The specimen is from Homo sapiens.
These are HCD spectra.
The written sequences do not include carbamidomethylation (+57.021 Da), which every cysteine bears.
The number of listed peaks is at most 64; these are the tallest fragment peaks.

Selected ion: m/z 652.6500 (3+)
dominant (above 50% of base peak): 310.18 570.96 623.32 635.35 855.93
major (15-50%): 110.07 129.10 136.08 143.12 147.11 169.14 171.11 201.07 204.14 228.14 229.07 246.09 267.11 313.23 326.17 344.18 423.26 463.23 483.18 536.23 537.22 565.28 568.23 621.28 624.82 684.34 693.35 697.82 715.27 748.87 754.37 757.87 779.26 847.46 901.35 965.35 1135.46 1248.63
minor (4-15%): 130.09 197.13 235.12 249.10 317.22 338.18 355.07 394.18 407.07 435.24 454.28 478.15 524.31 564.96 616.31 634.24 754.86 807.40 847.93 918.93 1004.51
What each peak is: 110.07 -> imm. H, 129.10 -> y1-H2O, 130.09 -> y1-NH3, 147.11 -> y1, 204.14 -> y2, 229.07 -> b2-NH3, 246.09 -> b2, 317.22 -> y3, 326.17 -> internal-PVE, 454.28 -> y4, 463.23 -> internal-PVEH, 570.96 -> y16³⁺, 616.31 -> y12-NH3²⁺, 624.82 -> y12²⁺, 693.35 -> y13²⁺, 748.87 -> y14-H2O²⁺, 757.87 -> y14²⁺, 807.40 -> y15²⁺, 855.93 -> y16²⁺, 1004.51 -> y10, 1248.63 -> y12
Ranked matches:
- MNPVEHPFGGGNHQHIGK [0.99]
Theoretical neutral mass: 1954.9220 Da
Bond coverage: 10 of 17
Protein match: Large ribosomal subunit protein uL2 (RPL8, P62917)
Residues whose order the peaks leave open: M1-N2, P7-F8, G9-Q14